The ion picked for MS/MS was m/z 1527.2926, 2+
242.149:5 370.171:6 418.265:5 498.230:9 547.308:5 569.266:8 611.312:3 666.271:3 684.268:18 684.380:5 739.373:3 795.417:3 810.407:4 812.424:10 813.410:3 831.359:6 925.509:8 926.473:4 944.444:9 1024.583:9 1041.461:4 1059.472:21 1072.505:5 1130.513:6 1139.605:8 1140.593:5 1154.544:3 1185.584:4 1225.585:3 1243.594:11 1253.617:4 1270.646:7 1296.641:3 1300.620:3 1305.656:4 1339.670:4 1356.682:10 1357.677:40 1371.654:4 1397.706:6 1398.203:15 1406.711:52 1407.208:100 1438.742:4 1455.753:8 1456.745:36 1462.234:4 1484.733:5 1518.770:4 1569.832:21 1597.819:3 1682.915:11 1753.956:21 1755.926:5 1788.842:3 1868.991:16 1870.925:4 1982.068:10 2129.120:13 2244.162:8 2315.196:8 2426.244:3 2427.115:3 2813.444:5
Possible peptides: {"IQPGSQQADFLDALIVSMDVIQHETIGK": "firm"}
Mods: none; Calculated monoisotopic mass: 3052.5539 Da; Matched intensity: 78%; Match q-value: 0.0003; Observed mass: 3052.571 Da; Residues whose order the peaks leave open: I1-Q2, P3-Q6, Q22-H23, T25-K28
Assigned peaks: b2 (242.149) | int. QPGS (370.171) | y4 (418.265) | int. PGSQQ (498.230) | y5 (547.308) | int. PGSQQA (569.266) | b6 (611.312) | b7 (739.373) | b8 (810.407) | y7 (812.424) | y8 (925.509) | y17-NH3(2+) (926.473) | y9 (1024.583) | b10 (1072.505) | y10 (1139.605) | b11 (1185.584) | y11-NH3 (1253.617) | y11 (1270.646) | b12 (1300.620) | y12-H2O (1339.670) | y12 (1357.677) | b13 (1371.654) | y26-H2O(2+) (1397.706) | y26-NH3(2+) (1398.203) | y26(2+) (1406.711) | y26(2+) M+1 (1407.208) | y13-H2O (1438.742) | y13 (1456.745) | y27-NH3(2+) (1462.234) | b14 (1484.733) | precursor-NH3(2+) (1518.770) | y14 (1569.832) | b15 (1597.819) | y15 (1682.915) | y16 (1753.956) | y17 (1868.991) | y18 (1982.068) | y19 (2129.120) | y20 (2244.162) | y21 (2315.196) | y22-NH3 (2426.244)

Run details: The sample is from Homo sapiens. Adenoviral overexpression of Flag-cFeimin in HSkMC, 48 h differentiation, anti-DYKDDDK agarose pull-down, Coomassie SDS-PAGE, gel regions 50-75 kDa and 75-150 kDa excised for in-gel digestion and LC-MS/MS on Orbitrap Fusion. Conditions of this sample: strain: HSkMC; material: skeletal muscle cells; genotype: overexpression of Flag-tagged cFeimin; treatment: adenoviral infection; bait Flag-cFeimin; time: 48 h differentiation; extract: anti-Flag (DYKDDDK) agarose pull-down; fraction: gel region 75-150 kDa. The digesting enzyme was trypsin. For these measurements the instrument was Orbitrap Fusion and fragmentation was done by HCD.